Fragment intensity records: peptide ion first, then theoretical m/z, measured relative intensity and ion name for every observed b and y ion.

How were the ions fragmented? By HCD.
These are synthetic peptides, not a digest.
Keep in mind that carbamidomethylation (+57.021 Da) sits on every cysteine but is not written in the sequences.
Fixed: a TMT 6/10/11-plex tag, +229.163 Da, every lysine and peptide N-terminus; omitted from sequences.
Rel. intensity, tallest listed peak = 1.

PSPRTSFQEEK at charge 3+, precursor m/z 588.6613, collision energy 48
334.208,0.11 "b4^2"
376.276,0.72 "y1"
384.732,0.03 "b5^2"
414.255,1.00 "b2"
428.248,0.07 "b6^2"
505.318,0.44 "y2"
565.811,0.07 "b8^2"
630.333,0.07 "b9^2"
634.361,0.33 "y3"
675.864,0.06 "y9^2"
694.854,0.04 "b10^2"
762.419,0.14 "y4"
909.488,0.07 "y5"
996.520,0.04 "y6"
1002.557,0.03 "b7"
1097.568,0.04 "y7"

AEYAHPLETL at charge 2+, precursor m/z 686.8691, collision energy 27
132.102,0.02 "y1"
233.150,0.03 "y2"
301.207,0.01 "b1"
362.192,0.04 "y3"
401.208,0.29 "b5^2"
430.250,0.03 "b2"
449.735,0.11 "b6^2"
506.277,0.41 "b7^2"
570.798,1.00 "b8^2"
572.329,0.51 "y5"
593.313,0.04 "b3"
621.322,0.41 "b9^2"
664.350,0.27 "b4"
709.388,0.02 "y6"
801.409,0.64 "b5"

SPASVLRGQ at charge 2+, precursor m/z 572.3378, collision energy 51
317.202,0.55 "b1"
360.199,0.11 "y3"
414.240,0.03 "y8^2"
473.283,0.08 "y4"
485.292,0.36 "b3"
572.324,1.00 "b4"
659.383,0.09 "y6"
671.393,0.27 "b5"
730.421,0.10 "y7"
784.477,0.04 "b6"
827.473,0.18 "y8"

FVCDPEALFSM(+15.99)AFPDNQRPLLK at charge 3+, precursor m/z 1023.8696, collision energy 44
350.252,0.03 "y4^2"
376.276,0.34 "y1"
377.239,0.55 "b1"
476.307,0.26 "b2"
489.360,0.14 "y2"
549.353,0.10 "y7^2"
602.444,0.04 "y3"
636.338,0.14 "b3"
655.393,0.03 "y9^2"
699.497,0.38 "y4"
751.365,1.00 "b4"
848.417,0.03 "b5"
855.598,0.02 "y5"
977.460,0.21 "b6"
983.656,0.02 "y6"
1048.497,0.21 "b7"
1097.699,0.15 "y7"
1161.581,0.07 "b8"
1212.726,0.02 "y8"
1308.650,0.02 "b9"
1309.779,0.11 "y9"
1456.847,0.04 "y10"
1527.885,0.03 "y11"

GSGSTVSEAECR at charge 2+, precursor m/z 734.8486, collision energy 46
175.119,0.97 "y1"
287.192,0.24 "b1"
335.150,1.00 "y2"
374.224,0.15 "b2"
431.245,0.20 "b3"
518.277,0.39 "b4"
535.229,0.40 "y4"
619.325,0.92 "b5"
718.393,0.36 "b6"
751.304,0.11 "y6"
805.425,0.34 "b7"
934.468,0.35 "b8"
1005.505,0.12 "b9"
1182.505,0.12 "y11"

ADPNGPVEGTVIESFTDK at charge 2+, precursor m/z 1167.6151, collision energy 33
301.207,0.08 "b1"
376.276,0.39 "y1"
416.234,1.00 "b2"
491.303,0.07 "y2"
513.287,0.02 "b3"
592.350,0.07 "y3"
627.330,0.08 "b4"
684.351,0.08 "b5"
739.419,0.05 "y4"
781.404,0.01 "b6"
826.451,0.13 "y5"
880.473,0.05 "b7"
955.493,0.08 "y6"
960.002,0.04 "y16^2"
1009.515,0.08 "b8"
1066.537,0.02 "b9"
1068.578,0.08 "y7"
1266.653,0.04 "b11"
1268.694,0.02 "y9"
1325.715,0.09 "y10"
1379.737,0.03 "b12"
1454.758,0.04 "y11"
1508.779,0.03 "b13"
1650.879,0.02 "y13"
1707.900,0.02 "y14"
1918.996,0.05 "y16"
1958.954,0.01 "b17"

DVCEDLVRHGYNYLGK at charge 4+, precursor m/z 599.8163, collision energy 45
345.197,0.32 "b1"
376.276,0.17 "y1"
433.297,1.00 "y2"
444.266,0.21 "b2"
451.898,0.02 "b9^3"
470.905,0.02 "b10^3"
546.381,0.21 "y3"
604.296,0.09 "b3"
608.813,0.15 "b8^2"
677.343,0.02 "b9^2"
705.854,0.09 "b10^2"
709.445,0.02 "y4"
733.339,0.04 "b4"
787.385,0.03 "b11^2"
844.407,0.08 "b12^2"
848.366,0.22 "b5"
961.450,0.05 "b6"
1060.518,0.03 "b7"

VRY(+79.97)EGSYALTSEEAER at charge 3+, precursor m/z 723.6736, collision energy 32
175.119,0.31 "y1"
243.174,0.03 "b2^2"
304.162,0.03 "y2"
329.239,0.02 "b1"
364.688,0.02 "b3^2"
375.199,0.19 "y3"
411.185,0.04 "y7^2"
429.210,0.14 "b4^2"
457.720,0.07 "b5^2"
467.727,0.02 "y8^2"
501.236,0.12 "b6^2"
504.241,0.17 "y4"
582.768,0.35 "b7^2"
618.287,1.00 "b8^2"
633.284,0.13 "y5"
674.829,0.47 "b9^2"
720.316,0.41 "y6"
721.326,0.14 "y13^2"
725.352,0.11 "b10^2"
728.369,0.01 "b3"
768.868,0.02 "b11^2"
821.364,0.54 "y7"
833.390,0.07 "b12^2"
857.412,0.02 "b4"
897.911,0.10 "b13^2"
914.433,0.02 "b5"
920.891,0.02 "y15^2"
933.430,0.04 "b14^2"
934.448,0.29 "y8"
997.951,0.07 "b15^2"
1001.465,0.03 "b6"
1005.485,0.17 "y9"
1164.529,0.03 "b7"
1168.548,0.04 "y10"
1235.566,0.06 "b8"
1312.602,0.02 "y12"
1348.650,0.03 "b9"

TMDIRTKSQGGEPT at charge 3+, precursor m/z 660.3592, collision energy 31
217.118,0.21 "y2"
331.218,0.02 "b1"
462.258,0.01 "b2"
577.285,0.72 "b3"
645.354,0.02 "y10^2"
701.896,1.00 "y11^2"
881.980,0.09 "b12^2"

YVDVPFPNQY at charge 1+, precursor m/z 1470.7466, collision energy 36
310.140,0.02 "y2"
393.234,0.18 "b1"
424.183,0.01 "y3"
492.302,0.10 "b2"
521.235,0.06 "y4"
607.329,1.00 "b3"
668.304,0.01 "y5"
706.397,0.16 "b4"
803.450,0.07 "b5"
950.518,0.02 "b6"

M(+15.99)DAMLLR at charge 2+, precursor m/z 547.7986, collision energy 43
175.119,1.00 "y1"
288.203,0.08 "y2"
377.206,0.02 "b1"
401.287,0.05 "y3"
492.233,0.05 "b2"
532.328,0.04 "y4"
563.270,0.08 "b3"
603.365,0.48 "y5"
694.310,0.08 "b4"
718.392,0.15 "y6"
807.394,0.02 "b5"